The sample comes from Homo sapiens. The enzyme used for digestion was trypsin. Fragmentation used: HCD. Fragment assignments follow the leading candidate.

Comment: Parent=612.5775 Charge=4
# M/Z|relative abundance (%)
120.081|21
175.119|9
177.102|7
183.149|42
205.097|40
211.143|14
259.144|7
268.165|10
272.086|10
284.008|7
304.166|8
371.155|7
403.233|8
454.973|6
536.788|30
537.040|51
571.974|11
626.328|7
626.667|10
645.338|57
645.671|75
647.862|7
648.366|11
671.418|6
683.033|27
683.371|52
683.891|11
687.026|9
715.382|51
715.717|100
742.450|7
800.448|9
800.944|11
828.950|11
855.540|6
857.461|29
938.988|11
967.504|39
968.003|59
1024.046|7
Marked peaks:
  175.119 y1
  647.862 y11^2+
  828.950 y15^2+
  857.461 y16^2+
  571.974 y16^3+
  938.988 y17^2+
  626.328 y17^3+
  967.504 y18^2+
  645.338 y18^3+
  1024.046 y19^2+
  683.033 y19^3+
  715.382 y20^3+
  536.788 y20^4+
  205.097 b2
  304.166 b3
  177.102 a2
  268.165 int(PLG)
  120.081 Imm-F
  537.040 y20^4+ isotope
  626.667 y17^3+ isotope
  645.671 y18^3+ isotope
  683.371 y19^3+ isotope
  715.717 y20^3+ isotope
  968.003 y18^2+ isotope
Candidate: FGVPLGYGGPHAAFFAVRESLVR (confidence 90%)
PTMs: none
Molecular formula: C116H171N31O28
Mass error: -4.1 ppm
Matched intensity: 81%
Species: Homo sapiens
Order taken from the database: F1-G2, G9-A12, A13-V22